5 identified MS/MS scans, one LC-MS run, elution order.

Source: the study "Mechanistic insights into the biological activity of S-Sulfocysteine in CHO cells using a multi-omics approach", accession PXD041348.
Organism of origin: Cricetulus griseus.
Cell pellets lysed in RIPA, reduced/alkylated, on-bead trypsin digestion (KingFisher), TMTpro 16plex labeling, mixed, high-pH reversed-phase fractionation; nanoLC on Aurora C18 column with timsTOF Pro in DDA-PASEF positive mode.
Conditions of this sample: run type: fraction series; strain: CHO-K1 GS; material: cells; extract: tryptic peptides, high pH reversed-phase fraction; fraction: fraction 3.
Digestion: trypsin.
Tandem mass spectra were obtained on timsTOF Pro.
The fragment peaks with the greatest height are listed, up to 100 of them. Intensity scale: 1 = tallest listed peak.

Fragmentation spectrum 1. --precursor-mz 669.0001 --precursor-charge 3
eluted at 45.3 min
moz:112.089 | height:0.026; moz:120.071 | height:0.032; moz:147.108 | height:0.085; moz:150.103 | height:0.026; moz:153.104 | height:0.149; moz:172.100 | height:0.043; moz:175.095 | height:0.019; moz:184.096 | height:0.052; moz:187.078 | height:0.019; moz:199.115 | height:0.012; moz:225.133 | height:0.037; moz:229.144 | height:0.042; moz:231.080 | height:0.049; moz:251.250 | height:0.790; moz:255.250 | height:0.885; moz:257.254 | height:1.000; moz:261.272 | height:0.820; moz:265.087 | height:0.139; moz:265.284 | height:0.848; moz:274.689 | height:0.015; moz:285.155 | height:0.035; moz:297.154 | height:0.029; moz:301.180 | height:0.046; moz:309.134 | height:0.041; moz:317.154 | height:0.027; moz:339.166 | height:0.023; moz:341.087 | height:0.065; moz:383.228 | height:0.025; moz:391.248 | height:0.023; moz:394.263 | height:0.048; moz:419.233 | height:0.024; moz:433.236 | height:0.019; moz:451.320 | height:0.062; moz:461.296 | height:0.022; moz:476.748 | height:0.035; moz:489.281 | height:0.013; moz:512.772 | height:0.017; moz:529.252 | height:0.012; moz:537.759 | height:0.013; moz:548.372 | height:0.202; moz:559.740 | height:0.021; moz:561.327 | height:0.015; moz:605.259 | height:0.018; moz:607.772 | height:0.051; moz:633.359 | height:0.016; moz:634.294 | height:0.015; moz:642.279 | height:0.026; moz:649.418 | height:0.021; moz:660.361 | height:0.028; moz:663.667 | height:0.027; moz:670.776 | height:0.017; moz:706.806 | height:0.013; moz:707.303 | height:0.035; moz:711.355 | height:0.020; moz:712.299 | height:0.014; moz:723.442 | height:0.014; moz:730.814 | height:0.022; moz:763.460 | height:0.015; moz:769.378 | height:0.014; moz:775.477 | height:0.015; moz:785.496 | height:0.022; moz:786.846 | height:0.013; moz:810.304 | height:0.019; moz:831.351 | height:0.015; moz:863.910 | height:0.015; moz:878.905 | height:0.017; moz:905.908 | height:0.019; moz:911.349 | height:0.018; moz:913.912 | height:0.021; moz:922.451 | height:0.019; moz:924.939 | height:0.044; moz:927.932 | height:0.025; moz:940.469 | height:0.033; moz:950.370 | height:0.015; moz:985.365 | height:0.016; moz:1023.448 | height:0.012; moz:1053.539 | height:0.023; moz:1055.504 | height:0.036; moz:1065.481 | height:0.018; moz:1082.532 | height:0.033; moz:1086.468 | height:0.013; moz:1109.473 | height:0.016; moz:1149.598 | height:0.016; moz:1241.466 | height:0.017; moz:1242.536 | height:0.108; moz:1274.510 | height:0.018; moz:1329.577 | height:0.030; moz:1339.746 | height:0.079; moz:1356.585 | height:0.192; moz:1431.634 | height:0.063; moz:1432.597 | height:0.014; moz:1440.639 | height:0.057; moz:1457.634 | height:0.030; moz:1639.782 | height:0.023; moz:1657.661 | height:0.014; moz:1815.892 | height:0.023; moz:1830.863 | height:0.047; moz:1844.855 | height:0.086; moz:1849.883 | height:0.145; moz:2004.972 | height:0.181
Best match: [+304.2071]-RSEC[+57.0215]NMC[+57.0215]NTPK[+304.2071] - 90%
Annotation: y2++ (274.689); y1 (451.320); y2 (548.372); y3 (649.418); b3-NH3 (660.361); y4 (763.460); b6-NH3 (1065.481); b7 (1242.536); b8 (1356.585); y9-NH3 (1440.639); b9 (1457.634)

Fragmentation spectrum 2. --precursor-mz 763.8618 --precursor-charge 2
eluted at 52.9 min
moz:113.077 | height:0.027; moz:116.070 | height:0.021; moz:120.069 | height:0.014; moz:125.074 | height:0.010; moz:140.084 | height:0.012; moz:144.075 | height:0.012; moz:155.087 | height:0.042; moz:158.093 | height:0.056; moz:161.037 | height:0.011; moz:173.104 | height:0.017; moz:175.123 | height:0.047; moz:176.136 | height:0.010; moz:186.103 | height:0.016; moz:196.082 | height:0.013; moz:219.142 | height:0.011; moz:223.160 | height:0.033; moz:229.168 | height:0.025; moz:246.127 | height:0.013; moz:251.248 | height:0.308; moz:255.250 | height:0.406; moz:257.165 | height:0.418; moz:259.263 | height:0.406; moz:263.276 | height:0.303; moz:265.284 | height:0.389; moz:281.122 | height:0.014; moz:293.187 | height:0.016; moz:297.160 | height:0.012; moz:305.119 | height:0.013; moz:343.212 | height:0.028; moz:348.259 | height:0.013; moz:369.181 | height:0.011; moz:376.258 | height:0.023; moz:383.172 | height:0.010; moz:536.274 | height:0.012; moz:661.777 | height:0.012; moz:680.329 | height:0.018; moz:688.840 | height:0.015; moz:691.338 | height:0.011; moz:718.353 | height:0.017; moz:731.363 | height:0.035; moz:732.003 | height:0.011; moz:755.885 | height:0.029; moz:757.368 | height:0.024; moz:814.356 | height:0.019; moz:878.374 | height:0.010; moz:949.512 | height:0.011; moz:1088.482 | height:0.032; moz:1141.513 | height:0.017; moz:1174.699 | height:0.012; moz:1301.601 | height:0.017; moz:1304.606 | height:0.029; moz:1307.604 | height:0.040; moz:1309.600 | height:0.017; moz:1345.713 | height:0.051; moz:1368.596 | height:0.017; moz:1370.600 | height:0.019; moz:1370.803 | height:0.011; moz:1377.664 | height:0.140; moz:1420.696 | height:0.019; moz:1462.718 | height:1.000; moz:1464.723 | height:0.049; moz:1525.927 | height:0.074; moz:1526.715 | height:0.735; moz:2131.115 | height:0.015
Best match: [+304.2071]-AC[+57.0215]LGC[+57.0215]M[+15.9949]GAGPGR - 90%
Annotation: y1-NH3 (158.093); a1 (348.259); y4-NH3 (369.181); b1 (376.258); b2 (536.274); y9 (878.374); b8 (1141.513); p (1526.715)

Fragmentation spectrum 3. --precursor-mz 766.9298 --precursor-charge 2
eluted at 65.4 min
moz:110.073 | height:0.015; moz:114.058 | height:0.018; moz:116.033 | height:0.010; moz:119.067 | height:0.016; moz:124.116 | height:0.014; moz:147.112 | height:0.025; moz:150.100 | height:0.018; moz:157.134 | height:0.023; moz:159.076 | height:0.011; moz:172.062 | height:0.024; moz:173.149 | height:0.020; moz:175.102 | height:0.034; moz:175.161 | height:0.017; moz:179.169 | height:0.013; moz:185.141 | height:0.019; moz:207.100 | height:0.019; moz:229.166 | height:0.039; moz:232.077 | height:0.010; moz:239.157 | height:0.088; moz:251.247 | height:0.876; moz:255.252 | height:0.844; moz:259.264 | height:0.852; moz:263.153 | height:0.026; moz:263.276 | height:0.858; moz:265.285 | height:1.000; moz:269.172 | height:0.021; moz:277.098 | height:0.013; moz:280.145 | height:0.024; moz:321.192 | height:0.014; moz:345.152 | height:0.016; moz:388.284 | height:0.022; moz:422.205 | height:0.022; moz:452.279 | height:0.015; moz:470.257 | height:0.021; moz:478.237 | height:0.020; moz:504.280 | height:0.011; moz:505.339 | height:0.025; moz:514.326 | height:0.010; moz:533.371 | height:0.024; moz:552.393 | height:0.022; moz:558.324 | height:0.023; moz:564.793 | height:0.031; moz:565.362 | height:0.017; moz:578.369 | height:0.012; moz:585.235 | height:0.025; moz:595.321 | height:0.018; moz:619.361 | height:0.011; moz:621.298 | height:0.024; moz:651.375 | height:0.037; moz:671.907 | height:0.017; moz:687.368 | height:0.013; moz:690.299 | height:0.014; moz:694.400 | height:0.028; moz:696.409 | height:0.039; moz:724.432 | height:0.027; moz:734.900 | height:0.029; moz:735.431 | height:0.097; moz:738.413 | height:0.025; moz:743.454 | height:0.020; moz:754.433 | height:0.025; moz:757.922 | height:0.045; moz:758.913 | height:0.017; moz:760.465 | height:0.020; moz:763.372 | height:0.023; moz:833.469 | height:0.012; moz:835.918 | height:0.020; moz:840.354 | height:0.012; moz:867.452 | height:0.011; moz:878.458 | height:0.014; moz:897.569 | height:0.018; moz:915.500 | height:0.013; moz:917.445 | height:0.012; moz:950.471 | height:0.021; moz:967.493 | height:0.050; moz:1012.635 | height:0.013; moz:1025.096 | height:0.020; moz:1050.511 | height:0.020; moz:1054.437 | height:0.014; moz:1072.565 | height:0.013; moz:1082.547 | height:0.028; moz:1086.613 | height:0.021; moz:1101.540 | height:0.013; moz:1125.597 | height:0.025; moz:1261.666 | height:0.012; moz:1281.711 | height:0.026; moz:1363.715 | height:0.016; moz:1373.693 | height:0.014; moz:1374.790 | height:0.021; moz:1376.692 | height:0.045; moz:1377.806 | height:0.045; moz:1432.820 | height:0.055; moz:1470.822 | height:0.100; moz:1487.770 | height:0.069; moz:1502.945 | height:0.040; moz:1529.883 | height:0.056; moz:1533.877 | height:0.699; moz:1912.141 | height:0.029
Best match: [+304.2071]-FAQTSENK[+304.2071] - 90%
Annotation: b1 (452.279); y2 (565.362); b3 (651.375); y3 (694.400); p-H2O++ (757.922); b6-H2O (950.471); b7 (1082.547)

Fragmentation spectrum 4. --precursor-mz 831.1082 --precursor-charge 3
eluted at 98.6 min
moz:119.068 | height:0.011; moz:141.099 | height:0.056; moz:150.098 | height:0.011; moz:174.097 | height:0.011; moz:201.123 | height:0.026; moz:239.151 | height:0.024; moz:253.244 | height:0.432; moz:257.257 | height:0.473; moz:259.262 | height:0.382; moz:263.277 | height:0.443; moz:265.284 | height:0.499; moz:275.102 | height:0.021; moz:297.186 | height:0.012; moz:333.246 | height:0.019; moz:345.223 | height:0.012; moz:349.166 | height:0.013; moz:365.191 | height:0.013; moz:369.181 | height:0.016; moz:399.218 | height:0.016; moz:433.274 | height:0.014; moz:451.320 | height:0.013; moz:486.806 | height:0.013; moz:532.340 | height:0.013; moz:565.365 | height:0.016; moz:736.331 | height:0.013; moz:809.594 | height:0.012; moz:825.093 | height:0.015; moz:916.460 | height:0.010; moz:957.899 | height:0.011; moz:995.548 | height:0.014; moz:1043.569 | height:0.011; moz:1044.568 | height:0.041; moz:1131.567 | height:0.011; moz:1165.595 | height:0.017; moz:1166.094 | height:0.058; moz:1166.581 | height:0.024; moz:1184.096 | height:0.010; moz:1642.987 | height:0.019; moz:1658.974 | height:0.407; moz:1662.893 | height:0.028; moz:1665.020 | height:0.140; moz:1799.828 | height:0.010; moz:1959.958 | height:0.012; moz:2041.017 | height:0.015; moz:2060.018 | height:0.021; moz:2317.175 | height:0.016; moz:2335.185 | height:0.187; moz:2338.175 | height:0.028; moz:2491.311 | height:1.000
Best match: [+304.2071]-QVQGSEISSIDEFC[+57.0215]RK[+304.2071] - 90%
Annotation: b1 (433.274); y1 (451.320); b2 (532.340); p-H2O+++ (825.093); y13++ (916.460); y5 (1043.569); y14 (1959.958); b15 (2041.017); p (2491.311)

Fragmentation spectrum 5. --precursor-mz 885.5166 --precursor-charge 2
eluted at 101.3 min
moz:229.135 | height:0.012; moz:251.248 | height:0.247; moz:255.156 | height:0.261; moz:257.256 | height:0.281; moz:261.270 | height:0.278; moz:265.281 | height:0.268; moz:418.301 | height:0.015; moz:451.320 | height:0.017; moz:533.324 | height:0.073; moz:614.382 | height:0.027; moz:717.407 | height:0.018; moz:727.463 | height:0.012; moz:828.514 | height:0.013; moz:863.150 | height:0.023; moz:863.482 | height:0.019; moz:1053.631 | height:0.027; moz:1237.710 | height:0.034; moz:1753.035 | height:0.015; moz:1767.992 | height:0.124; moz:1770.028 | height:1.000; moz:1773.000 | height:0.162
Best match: [+304.2071]-LDPSPQTIYK[+304.2071] - 90%
Annotation: b1 (418.301); y1 (451.320); b2 (533.324); y2 (614.382); b4 (717.407); y3 (727.463); y4 (828.514); y6 (1053.631); y8 (1237.710); p (1770.028)